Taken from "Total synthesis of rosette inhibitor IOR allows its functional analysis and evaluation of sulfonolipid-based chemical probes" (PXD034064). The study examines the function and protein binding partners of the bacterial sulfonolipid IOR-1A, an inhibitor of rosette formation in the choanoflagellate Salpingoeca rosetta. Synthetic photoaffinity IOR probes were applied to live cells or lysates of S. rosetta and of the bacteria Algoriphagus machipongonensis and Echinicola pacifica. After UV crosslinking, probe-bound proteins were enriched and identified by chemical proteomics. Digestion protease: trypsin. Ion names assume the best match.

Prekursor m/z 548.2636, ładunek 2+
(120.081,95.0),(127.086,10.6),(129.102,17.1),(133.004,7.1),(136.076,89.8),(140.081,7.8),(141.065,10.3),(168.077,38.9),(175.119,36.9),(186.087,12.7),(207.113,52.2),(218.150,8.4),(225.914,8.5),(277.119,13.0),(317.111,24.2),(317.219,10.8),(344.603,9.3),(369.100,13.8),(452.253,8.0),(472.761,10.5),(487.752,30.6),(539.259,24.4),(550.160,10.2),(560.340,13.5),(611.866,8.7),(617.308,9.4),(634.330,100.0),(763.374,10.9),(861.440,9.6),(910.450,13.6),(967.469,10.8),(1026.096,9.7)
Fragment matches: y1+ +R = 175.12; y5+ = 634.33; y6+ +E = 763.37; y7+ +F = 910.45; y8+ +G = 967.47; b2+ +QG = 186.09; y5-NH3+ = 617.31; b2-H2O+ = 168.08; p-H2O++ = 539.26; internal FE = 277.12; immonium F = 120.08
Top candidate: QGFEPTNFR
Reliability: very strong, 99%
Other candidates: none close
PTMs: none
Monoisotopic mass: 1094.5145 Da
Explained intensity: 50%
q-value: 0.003